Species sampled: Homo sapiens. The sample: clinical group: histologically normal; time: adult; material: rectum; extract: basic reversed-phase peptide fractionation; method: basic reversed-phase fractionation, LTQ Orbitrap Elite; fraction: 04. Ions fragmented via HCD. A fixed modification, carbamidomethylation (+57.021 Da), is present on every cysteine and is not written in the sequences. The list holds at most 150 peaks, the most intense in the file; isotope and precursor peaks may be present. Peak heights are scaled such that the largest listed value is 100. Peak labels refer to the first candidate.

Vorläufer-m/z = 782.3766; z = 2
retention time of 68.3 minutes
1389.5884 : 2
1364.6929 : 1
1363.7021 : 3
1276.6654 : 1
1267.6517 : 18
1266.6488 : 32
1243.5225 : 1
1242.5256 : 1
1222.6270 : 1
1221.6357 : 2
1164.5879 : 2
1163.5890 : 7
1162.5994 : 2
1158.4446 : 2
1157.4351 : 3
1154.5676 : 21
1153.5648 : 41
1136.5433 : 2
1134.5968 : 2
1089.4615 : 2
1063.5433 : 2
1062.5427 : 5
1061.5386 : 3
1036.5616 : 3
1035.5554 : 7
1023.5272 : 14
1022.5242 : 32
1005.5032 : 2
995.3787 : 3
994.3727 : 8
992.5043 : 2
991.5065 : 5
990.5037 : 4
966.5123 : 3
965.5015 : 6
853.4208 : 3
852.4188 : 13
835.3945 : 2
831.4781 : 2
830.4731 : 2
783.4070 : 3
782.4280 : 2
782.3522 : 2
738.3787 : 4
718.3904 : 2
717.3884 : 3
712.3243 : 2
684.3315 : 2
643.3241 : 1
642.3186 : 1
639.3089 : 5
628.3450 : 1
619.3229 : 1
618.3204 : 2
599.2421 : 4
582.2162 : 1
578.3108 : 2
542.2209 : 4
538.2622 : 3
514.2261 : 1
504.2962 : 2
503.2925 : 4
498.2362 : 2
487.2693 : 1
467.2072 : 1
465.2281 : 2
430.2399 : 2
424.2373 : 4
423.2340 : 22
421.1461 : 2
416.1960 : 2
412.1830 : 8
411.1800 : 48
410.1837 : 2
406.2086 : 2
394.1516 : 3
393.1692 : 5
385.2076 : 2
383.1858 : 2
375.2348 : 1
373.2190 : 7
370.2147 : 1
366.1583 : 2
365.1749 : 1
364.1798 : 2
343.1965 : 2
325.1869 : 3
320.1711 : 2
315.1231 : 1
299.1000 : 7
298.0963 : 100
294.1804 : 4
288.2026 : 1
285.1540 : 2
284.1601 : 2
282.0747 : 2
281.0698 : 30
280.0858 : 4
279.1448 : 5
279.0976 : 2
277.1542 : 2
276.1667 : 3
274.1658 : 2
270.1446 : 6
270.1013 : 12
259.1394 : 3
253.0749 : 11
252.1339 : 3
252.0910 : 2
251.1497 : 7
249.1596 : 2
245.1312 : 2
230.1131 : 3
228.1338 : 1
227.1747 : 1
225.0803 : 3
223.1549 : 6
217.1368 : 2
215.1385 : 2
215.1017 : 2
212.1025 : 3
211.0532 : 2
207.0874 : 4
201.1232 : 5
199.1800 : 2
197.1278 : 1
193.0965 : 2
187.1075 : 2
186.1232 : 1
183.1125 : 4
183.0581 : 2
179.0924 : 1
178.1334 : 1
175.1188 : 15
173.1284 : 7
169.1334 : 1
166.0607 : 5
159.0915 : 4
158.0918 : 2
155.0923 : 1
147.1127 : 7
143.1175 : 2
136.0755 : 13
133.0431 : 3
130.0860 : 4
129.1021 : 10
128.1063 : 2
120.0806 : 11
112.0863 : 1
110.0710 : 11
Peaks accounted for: y_1 +R 175.1188 | y_2 +T 276.1667 | y_3 +F 423.2340 | y_4 +D 538.2622 | y_5 +T 639.3089 | y_6 +V 738.3787 | y_7 +N 852.4188 | y_8 +I 965.5015 | y_9 +G 1022.5242 | y_10 +M 1153.5648 | y_11 +L 1266.6488 | b_2 +CH 298.0963 | b_3 +L 411.1800 | b_4 +M 542.2209 | b_5 +G 599.2421 | b_6 +I 712.3243 | y_1-NH3 158.0918 | y_2-NH3 259.1394 | y_3-NH3 406.2086 | y_7-NH3 835.3945 | y_9-NH3 1005.5032 | y_10-NH3 1136.5433 | b_2-H2O 280.0858 | b_3-H2O 393.1692 | a_1 133.0431 | a_2 270.1013 | a_3 383.1858 | a_4 514.2261 | a_6 684.3315 | int. VT-CO 173.1284 | int. VT-H2O 183.1125 | int. VT 201.1232 | int. LM-CO 217.1368 | int. HL-CO 223.1549 | int. IN 228.1338 | int. LM 245.1312 | int. HL 251.1497 | int. GIN 285.1540 | int. MGIN 416.1960 | imm H 110.0710 | imm R-NH3 112.0863 | imm F 120.0806 | b_2 isotope 299.1000 | b_3 isotope 412.1830 | y_3 isotope 424.2373 | y_7 isotope 853.4208 | y_8 isotope 966.5123 | y_9 isotope 1023.5272 | y_10 isotope 1154.5676 | y_11 isotope 1267.6517
Sequence: CHLMGINVTDFTR
Probability: 99%
Modifications: only the fixed ones
Share of listed intensity explained: 63%
Cleavages seen: 11 of 12
Species: Homo sapiens
Precursor neutral mass: 1562.739 Da
Order taken from the database: C1-H2